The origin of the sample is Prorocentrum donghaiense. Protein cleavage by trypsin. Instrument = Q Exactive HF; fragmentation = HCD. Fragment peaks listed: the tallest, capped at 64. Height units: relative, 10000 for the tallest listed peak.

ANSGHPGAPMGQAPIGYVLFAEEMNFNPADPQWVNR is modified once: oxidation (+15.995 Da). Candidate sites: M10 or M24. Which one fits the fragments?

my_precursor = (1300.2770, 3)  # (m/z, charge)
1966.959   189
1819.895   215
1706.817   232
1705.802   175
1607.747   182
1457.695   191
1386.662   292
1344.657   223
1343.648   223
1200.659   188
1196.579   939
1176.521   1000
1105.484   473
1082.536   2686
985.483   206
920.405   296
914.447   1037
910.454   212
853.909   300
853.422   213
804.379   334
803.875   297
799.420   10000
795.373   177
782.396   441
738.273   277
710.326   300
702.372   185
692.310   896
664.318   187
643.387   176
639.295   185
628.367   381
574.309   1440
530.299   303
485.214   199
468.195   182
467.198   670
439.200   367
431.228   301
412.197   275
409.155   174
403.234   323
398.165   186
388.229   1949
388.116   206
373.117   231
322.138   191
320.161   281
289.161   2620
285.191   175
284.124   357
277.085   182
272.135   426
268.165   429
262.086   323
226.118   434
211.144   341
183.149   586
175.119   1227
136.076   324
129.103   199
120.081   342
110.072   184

The ions b17^2 at 803.875, b12 at 1105.484 and b13 at 1176.521 fit M24 and not M10. M24 is the modified position, so the peptide reads ANSGHPGAPMGQAPIGYVLFAEEM(+15.99)NFNPADPQWVNR.

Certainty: 0.99
Matched peaks: y1 = 175.119, y2 = 289.161, y3 = 388.229, y4 = 574.309, y5 = 702.372, y6 = 799.420, y7 = 914.447, y8 = 985.483, y9 = 1082.536, y10 = 1196.579, y11 = 1343.648, y12 = 1457.695, b5 = 467.198, b8 = 692.310, b10 = 920.405, b12 = 1105.484, b13 = 1176.521, b15 = 1386.662, b17^2 = 803.875, b18 = 1705.802, y2-NH3 = 272.135, y6-NH3 = 782.396, a8 = 664.318, PI-CO internal = 183.149, PI internal = 211.144, PQ internal = 226.118, M(+15.99)N internal = 262.086, PIG internal = 268.165, EM(+15.99) internal = 277.085, PAD internal = 284.124, GYV internal = 320.161, NPAD internal = 398.165, M(+15.99)NF internal = 409.155, PQW internal = 412.197, PIGY internal = 431.228, PMGQA internal = 485.214, PIGYV internal = 530.299, imm. H = 110.072, imm. F = 120.081, imm. Y = 136.076, b17^2+i = 804.379, y11+i = 1344.657, b18+i = 1706.817